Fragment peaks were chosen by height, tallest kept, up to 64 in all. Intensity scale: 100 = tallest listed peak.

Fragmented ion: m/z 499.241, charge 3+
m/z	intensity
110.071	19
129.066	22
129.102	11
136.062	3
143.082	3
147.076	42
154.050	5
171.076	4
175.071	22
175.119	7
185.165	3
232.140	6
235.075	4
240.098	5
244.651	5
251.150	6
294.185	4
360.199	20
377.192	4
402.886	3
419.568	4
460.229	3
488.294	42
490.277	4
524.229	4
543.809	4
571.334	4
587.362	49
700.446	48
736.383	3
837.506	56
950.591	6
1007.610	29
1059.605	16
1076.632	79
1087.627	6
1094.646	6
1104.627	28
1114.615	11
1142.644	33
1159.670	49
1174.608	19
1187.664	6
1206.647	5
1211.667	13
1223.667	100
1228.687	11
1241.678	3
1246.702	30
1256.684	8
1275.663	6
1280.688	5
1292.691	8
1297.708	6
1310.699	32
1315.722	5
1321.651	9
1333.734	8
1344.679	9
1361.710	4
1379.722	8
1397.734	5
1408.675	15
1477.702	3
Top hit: SSM(+15.99)S(+79.97)GLHLVKQGR
Estimated probability: 0.60
Runners-up: S(+79.97)SM(+15.99)SGLHLVKQGR, probability 0.20; SS(+79.97)M(+15.99)SGLHLVKQGR, probability 0.15
These differ only in where the modification sits.
Protein's organism: Homo sapiens
Precursor neutral mass: 1494.701 Da
Peak assignments, taking the likeliest candidate:
* 1223.667 = y11-H3PO4
* 1076.632 = y10-H3PO4
* 837.506 = y7
* 587.362 = y5
* 700.446 = y6
* 488.294 = y4
* 147.076 = a2
* 1310.699 = y12-H3PO4
* 1007.610 = y9
* 175.071 = b2
* 360.199 = y3
* 110.071 = immonium H
* 1174.608 = y10
* 1408.675 = y12
* 1321.651 = y11
* 1344.679 = y12-CH4SO
* 175.119 = y1
* 232.140 = y2
* 251.150 = internal-LH
* 950.591 = y8
* 244.651 = y4++
* 294.185 = y5++
* 235.075 = internal-SM(+15.99)

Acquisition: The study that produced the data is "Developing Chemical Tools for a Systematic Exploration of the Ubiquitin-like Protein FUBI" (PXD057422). The sample is from Homo sapiens. Peptides were produced with trypsin as the protease. The mass spectrometer used for acquisition was Orbitrap Exploris 480. The software merged each recognised isotope cluster into one peak at charge 1.